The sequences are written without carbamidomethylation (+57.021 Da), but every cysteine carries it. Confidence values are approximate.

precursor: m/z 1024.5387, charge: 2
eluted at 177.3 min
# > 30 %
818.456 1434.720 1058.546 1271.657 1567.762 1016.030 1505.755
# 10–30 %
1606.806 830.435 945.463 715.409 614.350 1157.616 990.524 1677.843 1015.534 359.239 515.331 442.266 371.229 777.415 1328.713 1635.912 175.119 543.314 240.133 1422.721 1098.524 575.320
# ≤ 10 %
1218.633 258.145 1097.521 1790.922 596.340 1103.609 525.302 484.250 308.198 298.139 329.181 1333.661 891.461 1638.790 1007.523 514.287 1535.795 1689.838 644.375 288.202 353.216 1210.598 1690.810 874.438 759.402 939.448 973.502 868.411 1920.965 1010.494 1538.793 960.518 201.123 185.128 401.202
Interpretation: KEIATAYNVLDDAEGVALR - 99%
Elemental formula: C89H146N24O31; Theoretical neutral mass: 2047.0586 Da; Precursor error: +2.1 ppm; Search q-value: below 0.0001
Fragment assignments: 175.119 y1, 288.202 y2, 359.239 y3, 515.331 y5, 644.375 y6, 715.409 y7, 830.435 y8, 945.463 y9, 1058.546 y10, 1157.616 y11, 1271.657 y12, 1434.720 y13, 1505.755 y14, 1606.806 y15, 1677.843 y16, 1790.922 y17, 258.145 b2, 371.229 b3, 442.266 b4, 543.314 b5, 614.350 b6, 777.415 b7, 891.461 b8, 990.524 b9, 1103.609 b10, 1218.633 b11, 1333.661 b12, 1689.838 b16, 240.133 b2-H2O, 353.216 b3-H2O, 525.302 b5-H2O, 596.340 b6-H2O, 759.402 b7-H2O, 874.438 b8-NH3, 973.502 b9-NH3, 1015.534 precursor-H2O^2, 1016.030 precursor-NH3^2, 185.128 int(IA)

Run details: Experimental condition: organism: Synechococcus; treatment: uninfected. Digestion enzyme: trypsin. Measured on Q Exactive (HCD).